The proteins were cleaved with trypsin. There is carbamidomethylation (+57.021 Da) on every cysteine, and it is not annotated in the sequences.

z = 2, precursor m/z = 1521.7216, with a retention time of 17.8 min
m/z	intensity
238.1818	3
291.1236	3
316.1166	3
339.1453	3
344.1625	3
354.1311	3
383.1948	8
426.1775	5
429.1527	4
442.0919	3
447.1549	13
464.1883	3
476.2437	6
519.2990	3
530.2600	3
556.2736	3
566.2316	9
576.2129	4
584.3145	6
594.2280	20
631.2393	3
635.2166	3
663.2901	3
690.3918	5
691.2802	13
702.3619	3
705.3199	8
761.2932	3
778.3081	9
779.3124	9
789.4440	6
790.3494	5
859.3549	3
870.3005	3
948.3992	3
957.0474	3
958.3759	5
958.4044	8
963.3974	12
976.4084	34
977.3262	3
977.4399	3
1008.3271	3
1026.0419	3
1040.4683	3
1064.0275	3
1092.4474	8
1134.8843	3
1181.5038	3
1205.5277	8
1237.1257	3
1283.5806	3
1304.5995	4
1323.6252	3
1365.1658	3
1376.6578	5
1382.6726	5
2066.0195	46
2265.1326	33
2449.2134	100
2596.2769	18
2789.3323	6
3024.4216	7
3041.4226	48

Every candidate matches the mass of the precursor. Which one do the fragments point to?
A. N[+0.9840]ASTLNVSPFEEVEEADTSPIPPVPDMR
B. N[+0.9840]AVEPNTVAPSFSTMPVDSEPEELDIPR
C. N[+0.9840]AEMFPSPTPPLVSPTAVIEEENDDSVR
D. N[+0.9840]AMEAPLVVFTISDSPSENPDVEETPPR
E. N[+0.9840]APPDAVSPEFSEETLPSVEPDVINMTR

The answer is N[+0.9840]AEMFPSPTPPLVSPTAVIEEENDDSVR, option C. Totals of matched b and y ions: 0 for A, 0 for B, 16 for C, 2 for D and 0 for E.

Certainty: good, 95%
Matched peaks:
- 2449.2134: y23
- 976.4084: b9
- 2265.1326: y21
- 594.2280: b5
- 2596.2769: y24
- 447.1549: b4
- 691.2802: b6
- 963.3974: y8
- 566.2316: a5
- 778.3081: b7
- 383.1948: int(PSPT)
- 1092.4474: y9
- 1205.5277: y10
- 705.3199: y6
- 958.4044: b9-H2O
- 476.2437: y4
- 1382.6726: b13
- 576.2129: b5-H2O
- 1304.5995: y11
- 316.1166: b3